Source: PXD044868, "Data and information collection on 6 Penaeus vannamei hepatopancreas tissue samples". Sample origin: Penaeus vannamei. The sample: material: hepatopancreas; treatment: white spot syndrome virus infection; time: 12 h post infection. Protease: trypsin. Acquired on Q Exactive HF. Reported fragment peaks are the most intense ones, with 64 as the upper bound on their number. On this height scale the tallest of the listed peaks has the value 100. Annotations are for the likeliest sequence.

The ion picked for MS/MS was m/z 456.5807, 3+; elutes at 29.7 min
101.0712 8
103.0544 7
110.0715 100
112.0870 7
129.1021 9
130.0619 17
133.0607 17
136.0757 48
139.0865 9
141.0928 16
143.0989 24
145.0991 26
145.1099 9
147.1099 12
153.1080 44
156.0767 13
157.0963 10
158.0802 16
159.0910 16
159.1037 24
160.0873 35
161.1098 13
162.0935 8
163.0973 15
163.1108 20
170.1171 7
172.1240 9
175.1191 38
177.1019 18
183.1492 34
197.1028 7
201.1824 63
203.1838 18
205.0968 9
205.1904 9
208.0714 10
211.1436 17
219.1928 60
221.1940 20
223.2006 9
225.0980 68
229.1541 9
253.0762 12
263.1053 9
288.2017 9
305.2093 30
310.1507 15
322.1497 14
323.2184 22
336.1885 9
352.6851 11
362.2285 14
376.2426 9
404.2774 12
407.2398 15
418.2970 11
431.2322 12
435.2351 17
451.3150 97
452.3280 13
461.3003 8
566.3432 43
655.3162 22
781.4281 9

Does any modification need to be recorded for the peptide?
Yep: an iTRAQ 8-plex tag on K9.

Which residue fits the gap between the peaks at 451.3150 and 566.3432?
The residue mass of aspartate (D) is 115.0269, which matches the gap of 115.0282.

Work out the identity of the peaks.
- immonium H, 110.0715
- immonium Y, 136.0757
- a2, 197.1028
- b2, 225.0980
- whole tag, 305.2093
- b3, 322.1497
- a4, 407.2398
- b4, 435.2351
- y1, 451.3150
- y2, 566.3432
- b6, 655.3162

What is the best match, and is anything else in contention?
SHPIYGFDK(+304.21) (0.99)

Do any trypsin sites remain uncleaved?
Zero.